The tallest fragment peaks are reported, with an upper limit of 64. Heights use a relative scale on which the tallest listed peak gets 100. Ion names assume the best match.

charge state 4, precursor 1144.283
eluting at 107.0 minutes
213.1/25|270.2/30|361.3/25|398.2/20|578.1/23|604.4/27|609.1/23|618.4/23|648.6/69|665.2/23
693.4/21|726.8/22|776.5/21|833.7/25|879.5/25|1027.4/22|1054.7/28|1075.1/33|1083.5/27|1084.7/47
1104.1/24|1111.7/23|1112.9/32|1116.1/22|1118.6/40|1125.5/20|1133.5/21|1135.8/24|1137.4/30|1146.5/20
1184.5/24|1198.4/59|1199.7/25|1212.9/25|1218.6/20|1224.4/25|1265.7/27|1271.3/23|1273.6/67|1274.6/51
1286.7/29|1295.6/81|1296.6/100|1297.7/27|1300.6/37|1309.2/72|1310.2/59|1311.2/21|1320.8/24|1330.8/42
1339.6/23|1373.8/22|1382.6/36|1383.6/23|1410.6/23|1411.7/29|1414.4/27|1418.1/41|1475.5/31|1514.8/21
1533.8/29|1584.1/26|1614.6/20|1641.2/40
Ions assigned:
mz,ion
361.3,y3 +TLK
879.5,y7
1083.5,y9 +GF
1198.4,y10 +D
1295.6,y11 +P
648.6,y11 2+
1410.6,y12 +D
270.2,b2 +[Formyl]-KL
398.2,b3 +K
618.4,b10 2+
833.7,b13 2+ +WED
1224.4,b20 2+
1273.6,b21 2+ +V
1309.2,b22 2+ +A
1382.6,b23 2+ +F
1418.1,b24 2+ +A
693.4,b6-H2O
1218.6,b10-NH3
1533.8,b12-NH3
1373.8,b23-H2O 2+
Candidates:
1) [Formyl]-KLKPESMYETWEDDMDGIHIVAFAEEADPDGFEFLETLK (0.25)
2) K[Formyl]LKPESMYETWEDDMDGIHIVAFAEEADPDGFEFLETLK (0.10)
3) anything else (0.65)
Precursor neutral mass: 4573.103 Da

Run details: This one is from Homo sapiens. The digestion used trypsin. Mass spectrometer: Orbitrap Fusion Lumos. Fragmentation method: HCD. The fragment scans are low resolution (about ±0.5 m/z).